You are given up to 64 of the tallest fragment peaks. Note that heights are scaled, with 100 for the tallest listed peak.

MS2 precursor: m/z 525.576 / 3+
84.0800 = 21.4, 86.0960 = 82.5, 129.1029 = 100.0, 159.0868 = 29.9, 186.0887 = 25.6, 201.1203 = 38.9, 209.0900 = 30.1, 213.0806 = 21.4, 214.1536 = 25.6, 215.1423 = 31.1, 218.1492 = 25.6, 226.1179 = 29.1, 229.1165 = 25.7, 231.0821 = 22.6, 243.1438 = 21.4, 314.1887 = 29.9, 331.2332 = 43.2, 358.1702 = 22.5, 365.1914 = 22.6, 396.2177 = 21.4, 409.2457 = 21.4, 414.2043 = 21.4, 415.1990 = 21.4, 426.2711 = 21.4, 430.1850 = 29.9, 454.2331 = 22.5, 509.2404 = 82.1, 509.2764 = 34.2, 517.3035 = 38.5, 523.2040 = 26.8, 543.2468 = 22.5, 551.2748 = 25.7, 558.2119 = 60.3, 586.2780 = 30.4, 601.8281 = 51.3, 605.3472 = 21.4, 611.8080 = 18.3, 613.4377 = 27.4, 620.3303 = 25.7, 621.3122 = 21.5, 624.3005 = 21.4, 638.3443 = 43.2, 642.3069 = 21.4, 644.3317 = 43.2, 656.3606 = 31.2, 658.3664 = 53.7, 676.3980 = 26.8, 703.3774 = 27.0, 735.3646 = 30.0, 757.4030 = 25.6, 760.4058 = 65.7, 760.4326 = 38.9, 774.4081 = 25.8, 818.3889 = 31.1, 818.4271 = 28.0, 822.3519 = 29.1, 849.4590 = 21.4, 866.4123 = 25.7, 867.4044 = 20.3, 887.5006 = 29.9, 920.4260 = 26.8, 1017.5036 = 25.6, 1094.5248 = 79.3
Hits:
* ANDQEPC(cam)GWWLAK, 0.90
Modified residues: carbamidomethylation on C7 | Intensity explained: 26% | Bonds covered: 6 of 12 | Order not shown by the fragments: A1-N2, D3-E5, P6-C7, G8-W9, A12-K13
Peak annotations: y2 at 218.1492; y3 at 331.2332; y4 at 517.3035; y6 at 760.4058; y8 at 1017.5036; b2 at 186.0887; b5 at 558.2119; y1-H2O at 129.1029; y2-NH3 at 201.1203; immonium K-NH3 at 84.0800; immonium L/I at 86.0960

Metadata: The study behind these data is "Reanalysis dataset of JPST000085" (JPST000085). The sample is from Homo sapiens. Deep single-shot proteome profiling of a human induced pluripotent stem cell line using a two-meter monolithic silica C18 capillary column without prefractionation. There are no experimental groups; runs appear to be repeated analyses of three samples. Conditions of this sample: strain: 585A1 induced pluripotent stem cell line; material: cells. Digest: trypsin. Instrument | TripleTOF 5600.